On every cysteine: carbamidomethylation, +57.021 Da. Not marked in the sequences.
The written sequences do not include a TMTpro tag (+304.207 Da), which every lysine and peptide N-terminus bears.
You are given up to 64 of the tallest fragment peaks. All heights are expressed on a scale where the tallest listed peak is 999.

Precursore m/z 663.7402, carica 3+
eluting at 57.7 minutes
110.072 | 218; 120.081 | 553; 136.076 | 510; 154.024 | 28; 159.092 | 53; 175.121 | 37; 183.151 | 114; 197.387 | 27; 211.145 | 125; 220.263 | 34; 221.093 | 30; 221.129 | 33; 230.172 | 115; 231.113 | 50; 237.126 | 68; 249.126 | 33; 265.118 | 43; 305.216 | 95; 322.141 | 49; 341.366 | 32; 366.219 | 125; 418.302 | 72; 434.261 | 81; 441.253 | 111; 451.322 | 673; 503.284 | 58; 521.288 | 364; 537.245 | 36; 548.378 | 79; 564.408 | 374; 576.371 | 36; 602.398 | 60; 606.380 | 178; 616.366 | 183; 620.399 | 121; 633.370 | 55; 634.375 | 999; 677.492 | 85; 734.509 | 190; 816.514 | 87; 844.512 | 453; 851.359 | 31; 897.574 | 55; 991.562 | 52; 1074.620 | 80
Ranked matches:
1. ESIPLFTYGLIK, confident
Modifications: only the fixed ones; Molecular formula: C83[13C]14H155N15[15N]4O24; Error: +7.2 ppm; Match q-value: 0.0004; Source protein: Cytosolic arginine sensor for mTORC1 subunit 2 (Castor2, Q8CAB8); Organism: Mus musculus; Precursor neutral mass: 1988.199 Da; Residues the ladder does not order: P4-L5
Fragment matches:
- 634.375: b3
- 451.322: y1
- 120.081: imm F
- 136.076: imm Y
- 844.512: b5
- 564.408: y2
- 521.288: b2
- 734.509: y4
- 616.366: b3-H2O
- 606.380: a3
- 211.145: IP internal
- 183.151: IP-CO internal
- 305.216: whole tag
- 816.514: a5
- 677.492: y3
- 434.261: b1
- 1074.620: b7-H2O
- 237.126: TY-CO internal
- 503.284: b2-H2O
- 897.574: y5
- 991.562: b6
- 231.113: FT-H2O internal
- 322.141: TYG internal
- 265.118: TY internal
- 221.129: FT-CO internal
- 249.126: FT internal
- 221.093: YG internal

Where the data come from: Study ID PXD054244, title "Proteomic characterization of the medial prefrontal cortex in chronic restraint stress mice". Sample organism: Mus musculus. Experimental condition: material: medial prefrontal cortex. The peptides result from digestion with trypsin. Mass spectrometer used: Orbitrap Fusion Lumos.